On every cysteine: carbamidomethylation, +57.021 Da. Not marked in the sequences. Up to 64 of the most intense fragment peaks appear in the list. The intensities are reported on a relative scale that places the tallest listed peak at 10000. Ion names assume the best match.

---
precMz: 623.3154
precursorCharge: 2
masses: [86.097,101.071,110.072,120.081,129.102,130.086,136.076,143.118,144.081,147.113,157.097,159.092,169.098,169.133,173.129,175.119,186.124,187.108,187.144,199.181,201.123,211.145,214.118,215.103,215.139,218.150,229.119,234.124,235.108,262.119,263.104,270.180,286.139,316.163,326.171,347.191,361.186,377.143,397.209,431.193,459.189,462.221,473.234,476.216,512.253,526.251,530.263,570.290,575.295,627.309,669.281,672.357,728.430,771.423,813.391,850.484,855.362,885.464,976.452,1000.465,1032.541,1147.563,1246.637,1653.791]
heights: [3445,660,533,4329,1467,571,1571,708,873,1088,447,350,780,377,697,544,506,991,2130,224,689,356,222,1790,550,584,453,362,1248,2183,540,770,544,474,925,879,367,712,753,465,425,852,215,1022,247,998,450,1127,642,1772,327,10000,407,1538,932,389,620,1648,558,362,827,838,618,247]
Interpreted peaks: 147.113: y1 +K, 473.234: y5, 570.290: y6 +P, 627.309: y7 +G, 813.391: y8 +W, 976.452: y9 +Y, 157.097: b2 +GV, 270.180: b3 +I, 130.086: y1-NH3, 186.124: y2-H2O, 187.108: y2-NH3, 129.102: a2, 86.097: imm(L/I), 136.076: imm(Y), 159.092: imm(W)
Best match: GVIYWGPPGN[Deamidated]GK
Reliability: probable, 95%
Mods: deamidation on N10; Molecular formula: C59H84N14O16; Backbone bonds with an ion: 7 of 11; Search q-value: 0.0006; Species: Sordaria macrospora; Neutral mass: 1244.616 Da; Order not fixed by the main ion series: G1-V2, P8-G11

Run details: Source organism: Sordaria macrospora. Mycelium grown 3 d in liquid BMM; anti-TagRFP-T immunoprecipitation on Protein G Dynabeads; SDS-PAGE, lanes cut into 4 pieces, tryptic in-gel digestion, C18 StageTips; nanoLC C18 94 min gradient, Q Exactive HF, top10 HCD DDA; MaxQuant LFQ. Experimental condition: material: mycelium; medium: biomalt maize medium (BMM), liquid; time: 3 days growth; extract: anti-TagRFP-T pulldown, in-gel tryptic digest. Proteins were subjected to digestion with trypsin. MS instrument: Q Exactive HF. These are deconvoluted peaks, so an ion of higher charge, the precursor included, can appear at its 1+ m/z.